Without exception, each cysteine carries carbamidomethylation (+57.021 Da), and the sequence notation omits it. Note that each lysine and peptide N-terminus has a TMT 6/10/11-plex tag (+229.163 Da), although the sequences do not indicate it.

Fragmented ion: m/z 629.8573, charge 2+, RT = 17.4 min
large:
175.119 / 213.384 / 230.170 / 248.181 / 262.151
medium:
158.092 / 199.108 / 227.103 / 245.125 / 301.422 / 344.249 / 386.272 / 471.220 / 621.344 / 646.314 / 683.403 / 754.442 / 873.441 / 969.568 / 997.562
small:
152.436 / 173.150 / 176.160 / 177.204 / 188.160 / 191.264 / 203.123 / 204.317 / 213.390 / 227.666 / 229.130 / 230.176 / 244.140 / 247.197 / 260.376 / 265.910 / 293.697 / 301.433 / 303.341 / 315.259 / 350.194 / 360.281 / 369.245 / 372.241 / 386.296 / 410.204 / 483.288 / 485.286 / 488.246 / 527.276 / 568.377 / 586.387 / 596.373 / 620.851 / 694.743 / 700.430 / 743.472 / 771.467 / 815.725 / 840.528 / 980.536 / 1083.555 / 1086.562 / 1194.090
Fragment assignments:
262.15 y2
175.12 y1
230.17 intact tag
158.09 y1-17
621.34 precursor-17^2
754.44 b5-17
471.22 y4-17
969.57 a7
873.44 y8
227.10 int(PE)
997.56 b7
245.13 y2-17
386.27 b1
646.31 y6
683.40 b4-17
199.11 int(PE-28)
244.14 y2-18
596.37 b3-17
483.29 b2-17
488.25 y4
743.47 a5
771.47 b5
980.54 b7-17
700.43 b4
620.85 precursor-18^2
Candidates:
  RNISAPESR (99%)
Precursor error: +0.6 ppm | Matched intensity: 63% | Bond coverage: 6 of 8 | Taxon: Mus musculus | Observed mass: 1257.700 Da

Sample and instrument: Material from Mus musculus was analysed. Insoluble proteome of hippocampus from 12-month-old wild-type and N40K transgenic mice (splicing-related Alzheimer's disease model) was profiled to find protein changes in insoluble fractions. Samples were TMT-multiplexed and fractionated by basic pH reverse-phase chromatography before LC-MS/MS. Sample details: run type: fraction series; material: hippocampus; time: 12 months of age; extract: RIPA-insoluble fraction (8 M urea, 2% SDS); tmt mix: wild type and N40K transgenic; fraction: 29. The enzyme used for digestion was trypsin. The peptide ions were fragmented by HCD; the mass spectrometer was Q Exactive HF.